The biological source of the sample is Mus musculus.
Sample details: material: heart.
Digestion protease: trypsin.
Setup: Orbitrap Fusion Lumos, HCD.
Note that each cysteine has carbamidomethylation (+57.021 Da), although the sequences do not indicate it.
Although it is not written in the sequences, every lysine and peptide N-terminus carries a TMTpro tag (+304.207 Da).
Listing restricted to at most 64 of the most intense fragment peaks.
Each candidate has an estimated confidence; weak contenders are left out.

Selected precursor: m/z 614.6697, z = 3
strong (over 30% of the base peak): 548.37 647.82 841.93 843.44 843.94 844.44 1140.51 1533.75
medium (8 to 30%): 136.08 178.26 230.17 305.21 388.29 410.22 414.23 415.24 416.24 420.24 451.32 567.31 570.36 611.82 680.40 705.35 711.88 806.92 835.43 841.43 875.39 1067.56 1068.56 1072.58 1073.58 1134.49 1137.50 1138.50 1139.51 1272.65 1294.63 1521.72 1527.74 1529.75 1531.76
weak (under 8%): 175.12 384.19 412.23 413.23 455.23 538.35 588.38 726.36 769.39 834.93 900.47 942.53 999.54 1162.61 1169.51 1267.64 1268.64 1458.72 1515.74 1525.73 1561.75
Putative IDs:
1. DFIYVSQDPK with a sodium ion in place of a proton (+21.982 Da) (unlocalised) (90%)
Organism: Mus musculus; Observed mass: 1840.987 Da
Identified fragments:
  136.08 Imm-Y
  305.21 cleaved tag
  420.24 b1
  451.32 y1
  548.37 y2
  567.31 b2
  680.40 b3
  711.88 y9^2
  900.47 y5
  942.53 b5
  999.54 y6
  1162.61 y7
  1294.63 b8